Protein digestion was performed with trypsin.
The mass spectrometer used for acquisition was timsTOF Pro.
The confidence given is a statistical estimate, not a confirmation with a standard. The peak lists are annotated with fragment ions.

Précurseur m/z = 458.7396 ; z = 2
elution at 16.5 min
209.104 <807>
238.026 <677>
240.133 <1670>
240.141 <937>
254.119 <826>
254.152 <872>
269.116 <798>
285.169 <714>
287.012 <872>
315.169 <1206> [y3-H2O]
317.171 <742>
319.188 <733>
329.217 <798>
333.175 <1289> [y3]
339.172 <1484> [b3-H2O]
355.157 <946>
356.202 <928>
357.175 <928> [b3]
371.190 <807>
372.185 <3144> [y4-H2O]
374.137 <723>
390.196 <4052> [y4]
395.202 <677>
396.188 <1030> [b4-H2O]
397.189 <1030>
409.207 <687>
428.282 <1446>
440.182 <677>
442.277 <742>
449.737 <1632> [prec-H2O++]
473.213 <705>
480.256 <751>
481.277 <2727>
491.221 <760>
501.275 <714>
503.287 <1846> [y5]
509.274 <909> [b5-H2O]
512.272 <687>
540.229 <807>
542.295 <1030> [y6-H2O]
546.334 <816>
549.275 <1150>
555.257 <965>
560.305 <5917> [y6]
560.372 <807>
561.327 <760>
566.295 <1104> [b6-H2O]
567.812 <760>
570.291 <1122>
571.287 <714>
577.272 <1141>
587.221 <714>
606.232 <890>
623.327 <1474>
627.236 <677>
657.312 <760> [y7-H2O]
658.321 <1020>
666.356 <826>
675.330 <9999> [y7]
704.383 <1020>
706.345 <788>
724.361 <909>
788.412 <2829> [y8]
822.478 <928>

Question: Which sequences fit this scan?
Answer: QLDGLGGEK
Confidence: 99%